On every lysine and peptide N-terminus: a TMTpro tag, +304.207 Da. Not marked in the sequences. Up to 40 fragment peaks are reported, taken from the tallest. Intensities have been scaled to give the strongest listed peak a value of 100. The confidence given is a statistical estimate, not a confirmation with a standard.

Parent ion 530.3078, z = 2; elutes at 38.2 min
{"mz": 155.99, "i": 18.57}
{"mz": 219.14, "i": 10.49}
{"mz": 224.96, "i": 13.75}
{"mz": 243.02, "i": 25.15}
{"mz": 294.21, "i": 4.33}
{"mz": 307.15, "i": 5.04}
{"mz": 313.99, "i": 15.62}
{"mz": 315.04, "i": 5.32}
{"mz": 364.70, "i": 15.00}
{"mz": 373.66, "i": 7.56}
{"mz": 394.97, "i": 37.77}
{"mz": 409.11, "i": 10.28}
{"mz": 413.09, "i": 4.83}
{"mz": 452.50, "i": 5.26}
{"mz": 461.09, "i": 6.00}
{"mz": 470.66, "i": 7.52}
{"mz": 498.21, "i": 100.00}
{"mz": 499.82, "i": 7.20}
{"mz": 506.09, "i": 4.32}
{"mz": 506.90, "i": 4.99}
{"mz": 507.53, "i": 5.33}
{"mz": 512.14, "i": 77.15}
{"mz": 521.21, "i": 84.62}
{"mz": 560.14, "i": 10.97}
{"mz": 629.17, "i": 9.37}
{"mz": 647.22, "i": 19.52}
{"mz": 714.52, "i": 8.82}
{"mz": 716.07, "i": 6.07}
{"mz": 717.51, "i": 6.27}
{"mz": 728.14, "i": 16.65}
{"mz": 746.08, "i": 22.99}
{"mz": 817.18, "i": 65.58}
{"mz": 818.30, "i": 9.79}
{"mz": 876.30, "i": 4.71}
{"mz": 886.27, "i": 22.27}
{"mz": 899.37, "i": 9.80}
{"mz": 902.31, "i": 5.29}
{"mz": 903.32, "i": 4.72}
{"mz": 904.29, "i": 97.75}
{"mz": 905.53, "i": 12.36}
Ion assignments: 904.29 -> b7, 521.21 -> precursor-H2O++, 817.18 -> b6, 243.02 -> y2, 746.08 -> b5, 886.27 -> b7-H2O, 647.22 -> b4, 155.99 -> y1, 728.14 -> b5-H2O, 313.99 -> y3, 224.96 -> y2-H2O, 560.14 -> b3, 818.30 -> b6 M+1, 629.17 -> b4-H2O, 461.09 -> b2, 413.09 -> y4, 876.30 -> a7
Likeliest peptide: GVVSVASH (confidence 0.99)
Mods: only the fixed ones; Theoretical neutral mass: 1058.6045 Da; Mass error: -3.3 ppm; Share of listed intensity explained: 55%; Bonds covered: 6 of 7; Cleavage: one end was not made by the enzyme; Stretches of unproven order: G1-V2

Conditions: Derived from Bacillus phage SPO1. The study asks which proteins in Bacillus phage SPO1-infected cell lysate bind the bacterial immune signal 3′3′-cGAMP, as part of discovering the anti-CBASS protein Acb4. Lysates were incubated with buffer, 3′3′-cGAMP or 3′3′-cGG, heated across a temperature gradient, and the soluble proteins were compared by TMT-multiplexed proteome integral solubility alteration (PISA) proteomics. Enzyme: trypsin. Data were collected with CID fragmentation on Orbitrap Eclipse. The fragment scans are low resolution (about ±0.5 m/z).